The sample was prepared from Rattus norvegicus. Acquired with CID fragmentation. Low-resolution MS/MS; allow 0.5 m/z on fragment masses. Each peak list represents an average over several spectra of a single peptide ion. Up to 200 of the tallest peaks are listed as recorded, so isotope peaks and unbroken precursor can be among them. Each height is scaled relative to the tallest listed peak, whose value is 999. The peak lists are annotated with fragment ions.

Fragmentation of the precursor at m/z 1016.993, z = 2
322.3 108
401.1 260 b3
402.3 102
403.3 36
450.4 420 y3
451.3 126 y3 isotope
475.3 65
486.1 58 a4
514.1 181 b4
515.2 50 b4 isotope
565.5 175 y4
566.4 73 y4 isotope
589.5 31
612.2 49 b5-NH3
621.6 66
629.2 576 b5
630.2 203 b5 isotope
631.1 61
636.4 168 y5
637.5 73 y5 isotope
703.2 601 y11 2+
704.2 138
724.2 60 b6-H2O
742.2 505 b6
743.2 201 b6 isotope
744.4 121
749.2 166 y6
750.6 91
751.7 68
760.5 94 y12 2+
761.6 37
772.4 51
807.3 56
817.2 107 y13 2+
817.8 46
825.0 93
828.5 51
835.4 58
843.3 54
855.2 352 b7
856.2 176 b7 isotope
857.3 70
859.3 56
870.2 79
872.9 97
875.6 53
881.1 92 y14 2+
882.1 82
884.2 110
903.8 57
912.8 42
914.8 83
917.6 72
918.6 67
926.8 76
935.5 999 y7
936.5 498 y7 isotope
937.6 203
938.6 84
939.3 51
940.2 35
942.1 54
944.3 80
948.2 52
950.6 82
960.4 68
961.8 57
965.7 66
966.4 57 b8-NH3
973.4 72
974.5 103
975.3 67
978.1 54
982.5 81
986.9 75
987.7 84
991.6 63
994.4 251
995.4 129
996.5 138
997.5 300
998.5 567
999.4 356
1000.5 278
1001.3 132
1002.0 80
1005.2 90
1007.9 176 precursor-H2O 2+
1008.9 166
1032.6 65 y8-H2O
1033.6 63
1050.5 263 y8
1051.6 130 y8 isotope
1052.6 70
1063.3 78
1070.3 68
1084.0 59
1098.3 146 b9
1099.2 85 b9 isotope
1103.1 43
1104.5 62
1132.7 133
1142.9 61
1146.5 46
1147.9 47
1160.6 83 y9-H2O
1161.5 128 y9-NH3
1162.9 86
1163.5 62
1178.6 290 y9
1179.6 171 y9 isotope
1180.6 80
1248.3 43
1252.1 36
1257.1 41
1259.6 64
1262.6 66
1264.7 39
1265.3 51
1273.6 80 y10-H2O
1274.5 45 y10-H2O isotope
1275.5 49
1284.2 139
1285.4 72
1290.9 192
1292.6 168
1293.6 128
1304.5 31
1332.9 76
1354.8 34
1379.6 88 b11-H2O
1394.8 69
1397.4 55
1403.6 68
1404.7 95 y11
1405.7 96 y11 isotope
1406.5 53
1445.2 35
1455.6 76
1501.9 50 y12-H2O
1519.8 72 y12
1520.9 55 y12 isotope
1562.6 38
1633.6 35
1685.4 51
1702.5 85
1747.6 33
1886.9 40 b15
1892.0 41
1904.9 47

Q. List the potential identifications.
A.
  C(pyrocam)EQLDLLQDWLADFRK 0.99

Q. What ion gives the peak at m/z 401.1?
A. The ion at m/z 401.1 is b3, corresponding to the first 3 residues (CEQ), charge 1+.

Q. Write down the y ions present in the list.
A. y3, y4, y5, y6, y7, y8, y9, y11, y12, y13 and y14.

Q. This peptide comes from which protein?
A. Sphingomyelin phosphodiesterase 3 (Smpd3, O35049), residues 471 to 486.